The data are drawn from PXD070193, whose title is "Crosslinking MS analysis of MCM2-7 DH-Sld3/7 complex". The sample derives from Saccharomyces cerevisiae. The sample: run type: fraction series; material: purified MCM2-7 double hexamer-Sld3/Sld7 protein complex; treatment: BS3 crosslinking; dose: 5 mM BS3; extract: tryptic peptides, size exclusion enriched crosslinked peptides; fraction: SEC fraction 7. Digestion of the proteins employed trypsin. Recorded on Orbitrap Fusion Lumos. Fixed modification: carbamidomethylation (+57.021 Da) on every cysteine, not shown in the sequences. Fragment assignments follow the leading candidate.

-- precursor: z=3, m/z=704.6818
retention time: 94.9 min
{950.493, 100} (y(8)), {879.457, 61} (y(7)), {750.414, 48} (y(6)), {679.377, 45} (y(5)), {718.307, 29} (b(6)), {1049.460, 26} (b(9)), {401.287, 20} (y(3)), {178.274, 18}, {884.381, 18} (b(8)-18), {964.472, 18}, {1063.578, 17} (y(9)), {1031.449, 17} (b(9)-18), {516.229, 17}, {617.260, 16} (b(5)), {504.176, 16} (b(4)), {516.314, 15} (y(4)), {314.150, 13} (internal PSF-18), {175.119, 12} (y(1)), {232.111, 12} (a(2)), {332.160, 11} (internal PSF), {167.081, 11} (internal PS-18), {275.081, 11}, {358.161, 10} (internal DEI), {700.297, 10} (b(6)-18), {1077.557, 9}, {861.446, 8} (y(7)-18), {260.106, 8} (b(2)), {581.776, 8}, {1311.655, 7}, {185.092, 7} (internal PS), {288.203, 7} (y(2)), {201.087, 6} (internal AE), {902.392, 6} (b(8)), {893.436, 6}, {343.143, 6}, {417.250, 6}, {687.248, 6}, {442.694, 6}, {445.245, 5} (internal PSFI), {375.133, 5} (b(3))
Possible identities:
1) CVDEITPSFIAEAYDLLR (confident)
Monoisotopic mass: 2111.0245 Da
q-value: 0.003
Organism: Saccharomyces cerevisiae
Precursor neutral mass: 2111.024 Da
Specificity: one end was not made by the enzyme
Stretches of unproven order: C1-V2, P7-S8